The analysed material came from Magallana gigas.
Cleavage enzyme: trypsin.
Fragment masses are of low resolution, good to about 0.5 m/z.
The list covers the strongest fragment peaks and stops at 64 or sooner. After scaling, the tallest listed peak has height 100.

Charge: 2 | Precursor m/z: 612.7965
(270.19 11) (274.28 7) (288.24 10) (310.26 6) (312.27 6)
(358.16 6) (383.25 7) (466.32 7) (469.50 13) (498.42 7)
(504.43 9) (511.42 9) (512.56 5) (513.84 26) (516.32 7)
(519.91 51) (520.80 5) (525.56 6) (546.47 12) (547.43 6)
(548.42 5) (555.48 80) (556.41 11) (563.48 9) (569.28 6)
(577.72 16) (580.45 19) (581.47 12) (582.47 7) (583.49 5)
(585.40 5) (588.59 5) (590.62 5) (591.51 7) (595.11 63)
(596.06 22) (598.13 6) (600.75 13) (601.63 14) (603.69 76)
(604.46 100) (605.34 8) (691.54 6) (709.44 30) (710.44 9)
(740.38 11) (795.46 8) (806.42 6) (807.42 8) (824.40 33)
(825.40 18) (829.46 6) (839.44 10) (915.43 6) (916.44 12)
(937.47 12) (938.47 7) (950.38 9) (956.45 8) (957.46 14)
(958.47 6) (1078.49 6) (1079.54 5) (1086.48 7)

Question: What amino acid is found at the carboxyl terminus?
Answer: That is lysine (K).

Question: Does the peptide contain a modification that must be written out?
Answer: None.

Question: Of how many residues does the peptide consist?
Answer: Residues: 10.

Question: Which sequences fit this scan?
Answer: DATLDENRYK [0.99]

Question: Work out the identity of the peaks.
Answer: 310.26 y2, 466.32 y3, 580.45 y4, 709.44 y5, 824.40 y6, 937.47 y7, 469.50 y7++, 519.91 y8++, 555.48 y9++, 288.24 b3, 516.32 b5, 915.43 b8, 1078.49 b9, 563.48 y4-NH3, 691.54 y5-H2O, 806.42 y6-H2O, 807.42 y6-NH3, 546.47 y9-H2O++, 270.19 b3-H2O, 383.25 b4-H2O, 498.42 b5-H2O, 603.69 precursor-H2O++, 710.44 y5 M+1, 825.40 y6 M+1, 938.47 y7 M+1, 1079.54 b9 M+1

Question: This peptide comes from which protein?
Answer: C-type lectin domain-containing protein (A0A8W8LI91), residues 210 to 219; it is shared, with other genes numbering 5.

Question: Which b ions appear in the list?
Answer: b3, b5, b8 and b9.